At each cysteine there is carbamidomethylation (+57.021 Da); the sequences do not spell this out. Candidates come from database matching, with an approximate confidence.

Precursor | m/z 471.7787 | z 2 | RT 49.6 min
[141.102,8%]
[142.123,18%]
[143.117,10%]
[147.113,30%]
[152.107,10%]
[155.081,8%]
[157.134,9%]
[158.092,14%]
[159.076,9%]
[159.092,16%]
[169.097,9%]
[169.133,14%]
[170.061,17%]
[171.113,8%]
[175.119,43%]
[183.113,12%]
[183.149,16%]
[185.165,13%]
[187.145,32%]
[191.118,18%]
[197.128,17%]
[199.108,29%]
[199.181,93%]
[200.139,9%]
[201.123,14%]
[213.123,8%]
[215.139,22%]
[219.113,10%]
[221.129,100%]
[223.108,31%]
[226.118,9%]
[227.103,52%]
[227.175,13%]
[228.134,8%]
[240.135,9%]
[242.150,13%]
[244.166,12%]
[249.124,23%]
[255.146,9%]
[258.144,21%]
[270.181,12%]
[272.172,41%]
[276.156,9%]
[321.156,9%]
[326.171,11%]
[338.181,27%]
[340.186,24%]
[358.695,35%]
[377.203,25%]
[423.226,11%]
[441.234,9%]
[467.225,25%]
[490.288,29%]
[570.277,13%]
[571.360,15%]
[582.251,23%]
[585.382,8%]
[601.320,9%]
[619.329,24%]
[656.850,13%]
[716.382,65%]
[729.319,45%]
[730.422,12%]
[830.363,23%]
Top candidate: LIPELTEK
Assignment confidence: very high, 99%
Modifications: none
Molecular formula: C43H75N9O14
Calculated monoisotopic mass: 941.5433 Da
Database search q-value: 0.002
Source protein: Leucine-rich PPR motif-containing protein, mitochondrial (LRPPRC, F6YN63)
Residues: 1295-1302
Taxon: Equus caballus
Neutral mass: 941.543 Da
Termini: one end was not made by the enzyme
Stretches of unproven order: none
Peaks accounted for: 147.113 = y1 | 199.181 = a2 | 227.175 = b2 | 258.144 = y2-H2O | 276.156 = y2 | 340.186 = internal-IPE | 358.695 = y6²⁺ | 377.203 = y3 | 441.234 = internal-PELT | 490.288 = y4 | 570.277 = internal-PELTE | 601.320 = y5-H2O | 619.329 = y5 | 716.382 = y6

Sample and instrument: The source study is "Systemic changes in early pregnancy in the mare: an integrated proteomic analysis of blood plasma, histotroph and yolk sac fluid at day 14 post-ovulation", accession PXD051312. The sample under study is from Equus caballus. Plasma lysed in Na2CO3 with inhibitors, sonicated, urea/thiourea denatured, reduced (DTT), alkylated (iodoacetamide), Lys-C/trypsin digested, lipids precipitated with formic acid, desalted; processed in batches of 12; LC-MS/MS on Orbitrap (Exactive Plus / Exploris 480). Proteins were digested with trypsin. The experiment used HCD for fragmentation.